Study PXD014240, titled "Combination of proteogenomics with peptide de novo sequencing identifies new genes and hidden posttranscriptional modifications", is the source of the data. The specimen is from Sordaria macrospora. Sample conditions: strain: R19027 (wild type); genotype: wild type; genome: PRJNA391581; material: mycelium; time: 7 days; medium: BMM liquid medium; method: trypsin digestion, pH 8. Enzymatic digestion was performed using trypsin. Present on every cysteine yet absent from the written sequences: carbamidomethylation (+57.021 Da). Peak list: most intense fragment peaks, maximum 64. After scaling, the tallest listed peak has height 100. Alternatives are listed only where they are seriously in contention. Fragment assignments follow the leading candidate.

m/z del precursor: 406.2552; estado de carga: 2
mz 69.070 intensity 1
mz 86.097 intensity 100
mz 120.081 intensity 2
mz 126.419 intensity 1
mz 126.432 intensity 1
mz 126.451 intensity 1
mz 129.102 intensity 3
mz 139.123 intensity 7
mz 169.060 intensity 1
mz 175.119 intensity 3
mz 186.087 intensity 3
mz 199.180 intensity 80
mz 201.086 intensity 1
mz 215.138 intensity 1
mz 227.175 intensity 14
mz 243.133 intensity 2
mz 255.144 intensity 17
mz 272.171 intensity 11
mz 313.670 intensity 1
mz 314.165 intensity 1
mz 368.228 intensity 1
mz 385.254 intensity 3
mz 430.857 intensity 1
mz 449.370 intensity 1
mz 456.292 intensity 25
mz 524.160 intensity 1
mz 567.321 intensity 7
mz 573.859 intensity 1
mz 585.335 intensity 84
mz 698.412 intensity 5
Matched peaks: immonium L/I at 86.097 | y1 at 175.119 | a2 at 199.180 | internal-EA at 201.086 | internal-IE-CO at 215.138 | b2 at 227.175 | internal-IE at 243.133 | y2-NH3 at 255.144 | y2 at 272.171 | y3-NH3 at 368.228 | y3 at 385.254 | y4 at 456.292 | y5-H2O at 567.321 | y5 at 585.335 | y6 at 698.412
Possible peptides:
* LIEALPR, 99%
Theoretical neutral mass: 810.4963 Da | Precursor error: -0.6 ppm | Share of listed intensity explained: 93% | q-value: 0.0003 | Protein: Uncharacterized protein (SMACR_00434, A0A8S8ZMK9) | Protein positions: 171-177 | Order taken from the database: none